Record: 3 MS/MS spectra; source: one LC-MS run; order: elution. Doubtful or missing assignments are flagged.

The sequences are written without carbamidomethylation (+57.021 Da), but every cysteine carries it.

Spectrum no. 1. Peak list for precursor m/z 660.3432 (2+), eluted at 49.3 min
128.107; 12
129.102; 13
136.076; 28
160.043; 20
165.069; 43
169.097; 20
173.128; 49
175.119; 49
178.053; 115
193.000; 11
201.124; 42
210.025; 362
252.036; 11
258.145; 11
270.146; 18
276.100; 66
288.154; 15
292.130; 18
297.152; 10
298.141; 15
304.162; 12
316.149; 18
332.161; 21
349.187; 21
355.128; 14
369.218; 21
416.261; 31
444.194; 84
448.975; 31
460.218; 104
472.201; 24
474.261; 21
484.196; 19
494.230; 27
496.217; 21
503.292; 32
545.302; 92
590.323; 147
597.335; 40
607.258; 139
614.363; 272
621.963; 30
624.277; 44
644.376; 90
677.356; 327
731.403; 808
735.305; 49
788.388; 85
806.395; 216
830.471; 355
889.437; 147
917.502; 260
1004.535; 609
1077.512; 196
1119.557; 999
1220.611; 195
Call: not identified

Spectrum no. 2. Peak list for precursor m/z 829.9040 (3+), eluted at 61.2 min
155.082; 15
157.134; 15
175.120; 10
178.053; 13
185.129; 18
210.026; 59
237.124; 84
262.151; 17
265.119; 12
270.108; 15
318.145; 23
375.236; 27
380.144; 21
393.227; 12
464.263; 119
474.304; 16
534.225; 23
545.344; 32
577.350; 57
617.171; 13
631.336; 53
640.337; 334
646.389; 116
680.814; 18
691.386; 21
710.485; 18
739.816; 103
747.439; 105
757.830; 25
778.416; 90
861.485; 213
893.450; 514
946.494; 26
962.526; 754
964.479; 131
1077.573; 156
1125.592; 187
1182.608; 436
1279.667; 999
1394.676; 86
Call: unassigned
A peptide near this m/z would explain some peaks: TYDPGYTNTTAVISR [z=2] - 175.120 y1 | 262.151 y2 | 265.119 b2 | 375.236 y3 | 380.144 b3 | 474.304 y4 | 545.344 y5 | 646.389 y6 | 747.439 y7 | 861.485 y8 | 962.526 y9 | 1125.592 y10 | 1182.608 y11 | 1279.667 y12

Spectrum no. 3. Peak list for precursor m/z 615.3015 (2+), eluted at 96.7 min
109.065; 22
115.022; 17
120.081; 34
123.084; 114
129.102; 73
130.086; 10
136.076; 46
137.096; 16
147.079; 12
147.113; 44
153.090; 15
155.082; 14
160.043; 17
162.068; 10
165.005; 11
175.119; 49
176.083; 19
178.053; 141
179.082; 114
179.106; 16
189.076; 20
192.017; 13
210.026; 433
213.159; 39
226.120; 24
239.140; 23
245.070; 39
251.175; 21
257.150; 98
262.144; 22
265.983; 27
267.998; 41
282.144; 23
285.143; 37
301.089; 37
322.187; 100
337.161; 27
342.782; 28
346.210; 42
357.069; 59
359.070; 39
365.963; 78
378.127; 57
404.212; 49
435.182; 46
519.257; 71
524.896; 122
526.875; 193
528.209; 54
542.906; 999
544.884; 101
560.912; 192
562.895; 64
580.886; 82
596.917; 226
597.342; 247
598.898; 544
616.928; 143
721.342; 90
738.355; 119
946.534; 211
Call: none found

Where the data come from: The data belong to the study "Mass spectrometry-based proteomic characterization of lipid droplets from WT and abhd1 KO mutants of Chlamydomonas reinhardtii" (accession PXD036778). Biological source: Chlamydomonas reinhardtii. The protease here was trypsin. Instrument = Q Exactive HF.